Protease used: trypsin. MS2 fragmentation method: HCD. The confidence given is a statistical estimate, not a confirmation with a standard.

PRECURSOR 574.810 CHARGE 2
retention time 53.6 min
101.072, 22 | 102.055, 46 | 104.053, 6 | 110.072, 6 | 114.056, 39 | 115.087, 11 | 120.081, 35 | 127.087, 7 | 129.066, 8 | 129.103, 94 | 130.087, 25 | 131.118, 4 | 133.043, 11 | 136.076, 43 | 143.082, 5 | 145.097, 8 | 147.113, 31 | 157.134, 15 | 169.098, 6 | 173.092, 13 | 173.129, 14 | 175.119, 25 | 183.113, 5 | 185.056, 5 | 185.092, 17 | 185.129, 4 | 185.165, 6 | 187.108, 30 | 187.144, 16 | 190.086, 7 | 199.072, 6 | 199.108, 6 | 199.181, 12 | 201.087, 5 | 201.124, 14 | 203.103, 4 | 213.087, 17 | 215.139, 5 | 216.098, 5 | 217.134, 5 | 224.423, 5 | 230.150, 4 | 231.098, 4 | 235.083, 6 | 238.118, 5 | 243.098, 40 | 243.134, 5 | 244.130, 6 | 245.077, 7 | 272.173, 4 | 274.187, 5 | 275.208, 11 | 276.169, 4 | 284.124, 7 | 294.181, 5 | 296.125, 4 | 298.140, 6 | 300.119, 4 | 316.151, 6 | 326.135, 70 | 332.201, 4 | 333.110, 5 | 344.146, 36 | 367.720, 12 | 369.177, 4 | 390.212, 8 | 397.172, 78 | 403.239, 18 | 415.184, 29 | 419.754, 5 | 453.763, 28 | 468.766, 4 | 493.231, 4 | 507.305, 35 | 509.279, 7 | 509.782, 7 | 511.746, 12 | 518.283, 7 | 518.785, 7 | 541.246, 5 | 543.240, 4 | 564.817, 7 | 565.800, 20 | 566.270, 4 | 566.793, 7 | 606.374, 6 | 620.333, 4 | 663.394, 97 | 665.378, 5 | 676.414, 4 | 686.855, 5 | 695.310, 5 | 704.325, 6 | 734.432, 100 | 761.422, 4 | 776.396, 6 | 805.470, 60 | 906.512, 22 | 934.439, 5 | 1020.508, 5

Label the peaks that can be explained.
734.432 [y7], 663.394 [y6], 129.103 [y1-H2O], 397.172 [b4-H2O], 326.135 [b3-H2O], 805.470 [y8], 102.055 [imm(E)], 243.098 [b2], 114.056 [b1], 344.146 [b3], 507.305 [y4], 120.081 [imm(F)], 147.113 [y1], 415.184 [b4], 453.763 [y9^2], 130.087 [y1-NH3], 101.072 [int AG-CO], 906.512 [y9], 565.800 [parent-H2O^2], 403.239 [y8^2], 213.087 [int ET-H2O], 173.092 [int TA], 367.720 [y7^2], 115.087 [int AA-CO], 145.097 [int TA-CO], 129.066 [int AG], 518.785 [y10^2 13C], 518.283 [y10^2], 509.782 [y10-H2O^2 13C], 509.279 [y10-H2O^2], 244.130 [int TAA], 316.151 [a3], 606.374 [y5], 294.181 [y2], 143.082 [int AA], 543.240 [b6], 203.103 [int ET-CO], 231.098 [int ET], 276.169 [y2-H2O], 332.201 [y6^2]

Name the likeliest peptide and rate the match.
  [+42.0106]-AETAAGVGRFK (prob. 99%)

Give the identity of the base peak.
m/z 734.432, ion y7, the last 7 residues (AGVGRFK), charge 1+.

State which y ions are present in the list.
y1, y2, y4, y5, y6, y7, y8, y9 and y10.